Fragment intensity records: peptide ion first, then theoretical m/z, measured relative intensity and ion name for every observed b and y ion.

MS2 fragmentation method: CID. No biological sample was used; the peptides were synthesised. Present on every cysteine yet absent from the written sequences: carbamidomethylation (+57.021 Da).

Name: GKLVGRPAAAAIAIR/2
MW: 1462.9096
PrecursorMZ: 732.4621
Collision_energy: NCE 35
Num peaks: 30
299.2078 4 b3
359.2401 2 y3
398.2762 5 b4
427.2664 2 y9 2+
455.2976 3 b5
461.2851 3 b10 2+
472.3242 3 y4
496.8036 14 b11 2+
505.3169 2 y10 2+
533.8276 4 y11 2+
543.3613 2 y5
553.3456 9 b12 2+
583.3618 7 y12 2+
588.8642 10 b13 2+
611.3987 28 b6
614.3984 4 y6
639.9039 6 y13 2+
685.4355 4 y7
703.9514 3 y14 2+
708.4515 3 b7
756.4727 3 y8
779.4886 3 b8
850.5258 3 b9
853.5254 100 y9
921.5629 4 b10
992.6000 15 b11
1066.6479 1 y11
1105.6841 14 b12
1176.7212 14 b13
1289.8052 23 b14

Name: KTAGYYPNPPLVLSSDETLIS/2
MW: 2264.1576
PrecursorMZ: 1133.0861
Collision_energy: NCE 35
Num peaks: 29
521.2719 32 b5
684.3351 55 b6
764.3672 2 y7
781.3879 6 b7
851.3993 3 y8
852.4356 2 b16 2+
895.4308 55 b8
916.9569 4 b17 2+
964.4833 7 y9
967.4807 11 b18 2+
992.4836 5 b9
1024.0227 51 b19 2+
1063.5518 5 y10
1080.5648 100 b20 2+
1089.5364 3 b10
1202.6205 10 b11
1273.6886 1 y12
1301.6888 22 b12
1370.7413 41 y13
1414.7729 20 b13
1484.7843 2 y14
1501.8049 5 b14
1581.8370 29 y15
1588.8369 1 b15
1703.8639 2 b16
1744.9004 6 y16
1832.9065 2 b17
1933.9542 1 b18
1964.9851 1 y18

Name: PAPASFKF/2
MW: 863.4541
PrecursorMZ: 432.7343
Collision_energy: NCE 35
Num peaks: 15
166.0863 8 y1
169.0972 30 b2
266.1499 2 b3
294.1812 2 y2
337.1870 3 b4
348.6894 86 y6 2+
350.1949 4 b7 2+
384.2080 3 y7 2+
424.2191 10 b5
528.2817 4 y4
571.2875 6 b6
599.3188 3 y5
696.3715 100 y6
699.3824 9 b7
767.4086 4 y7

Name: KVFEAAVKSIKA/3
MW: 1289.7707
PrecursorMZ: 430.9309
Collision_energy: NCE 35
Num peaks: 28
218.1499 7 y2
228.1707 5 b2
273.6841 7 y5 2+
288.1630 1 b5 2+
323.2183 10 y6 2+
331.2340 3 y3
358.7369 8 y7 2+
373.2158 2 b7 2+
375.2391 3 b3
394.2554 55 y8 2+
418.2660 24 y4
458.7767 10 y9 2+
480.7793 6 b9 2+
504.2816 12 b4
532.3110 98 y10 2+
537.3213 50 b10 2+
546.3610 33 y5
575.3188 12 b5
581.8452 100 y11 2+
601.3688 21 b11 2+
645.4294 9 y6
646.3559 19 b6
716.4665 7 y7
745.4243 13 b7
787.5036 9 y8
873.5193 1 b8
916.5462 5 y9
1073.6354 1 b10

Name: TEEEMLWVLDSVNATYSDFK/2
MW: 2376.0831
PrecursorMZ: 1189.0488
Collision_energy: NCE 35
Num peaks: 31
409.2082 3 y3
489.1827 2 b4
496.2402 13 y4
620.2232 5 b5
659.3035 22 y5
733.3073 12 b6
760.3512 29 y6
822.8989 1 y14 2+
831.3883 18 y7
919.3866 24 b7
944.9611 2 y16 2+
945.4312 70 y8
1009.4824 2 y17 2+
1018.4550 42 b8
1044.4996 23 y9
1074.0037 1 y18 2+
1131.5391 74 b9
1138.5250 2 y19 2+
1246.5660 100 b10
1333.5980 10 b11
1359.6427 88 y12
1432.6665 5 b12
1458.7111 63 y13
1546.7094 6 b13
1617.7465 16 b14
1644.7904 37 y14
1718.7942 7 b15
1757.8745 8 y15
1881.8575 4 b16
1888.9149 2 y16
1968.8895 2 b17

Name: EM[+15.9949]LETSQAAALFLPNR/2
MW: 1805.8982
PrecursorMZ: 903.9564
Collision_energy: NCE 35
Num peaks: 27
386.2146 71 y3
390.1693 2 b3
499.2987 100 y4
519.2119 3 b4
594.3302 1 y11 2+
620.2596 2 b5
644.8541 1 y12 2+
646.3671 83 y5
707.2916 2 b6
759.4512 45 y6
765.9174 2 y14 2+
830.4883 34 y7
835.3502 6 b7
839.4351 6 y15 2+
972.5625 19 y9
977.4244 11 b9
1048.4615 20 b10
1100.6211 8 y10
1161.5457 32 b11
1187.6531 11 y11
1288.7008 14 y12
1308.6140 47 b12
1417.7434 5 y13
1421.6981 48 b13
1518.7509 1 b14
1530.8275 6 y14
1632.7938 3 b15